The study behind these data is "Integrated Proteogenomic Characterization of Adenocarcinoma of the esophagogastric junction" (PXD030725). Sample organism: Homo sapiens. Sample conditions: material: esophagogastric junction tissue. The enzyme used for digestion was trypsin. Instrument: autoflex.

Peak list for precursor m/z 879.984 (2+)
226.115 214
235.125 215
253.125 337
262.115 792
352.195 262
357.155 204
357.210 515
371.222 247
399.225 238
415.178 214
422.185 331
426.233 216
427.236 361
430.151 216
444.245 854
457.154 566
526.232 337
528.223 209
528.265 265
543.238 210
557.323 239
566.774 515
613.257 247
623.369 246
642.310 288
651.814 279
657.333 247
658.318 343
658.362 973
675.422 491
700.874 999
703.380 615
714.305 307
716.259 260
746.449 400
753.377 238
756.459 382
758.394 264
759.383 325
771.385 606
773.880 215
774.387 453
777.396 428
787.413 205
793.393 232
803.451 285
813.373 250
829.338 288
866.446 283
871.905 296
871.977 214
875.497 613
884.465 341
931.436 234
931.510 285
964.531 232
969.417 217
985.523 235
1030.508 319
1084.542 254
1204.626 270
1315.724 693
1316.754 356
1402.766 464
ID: GSVISPTELEAPILVPH [99%]
Chemical formula: C80H131N19O25 | Calculated monoisotopic mass: 1757.9564 Da | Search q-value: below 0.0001 | From protein: Vacuolar protein sorting-associated protein 52 homolog (VPS52, Q8N1B4) | Protein positions: 351-367 | Taxon: Homo sapiens
Fragment assignments:
253.13 → y2 +PH
352.20 → y3 +V
675.42 → y6 +PIL
746.45 → y7 +A
875.50 → y8 +E
1315.72 → y12
658.36 → y12++
1402.77 → y13 +S
357.21 → b4
444.25 → b5 +S
771.39 → b8 +PTE
884.47 → b9 +L
1084.54 → b11 +EA
226.12 → b3-H2O
426.23 → b5-H2O
753.38 → b8-H2O
866.45 → b9-H2O
415.18 → SPTE internal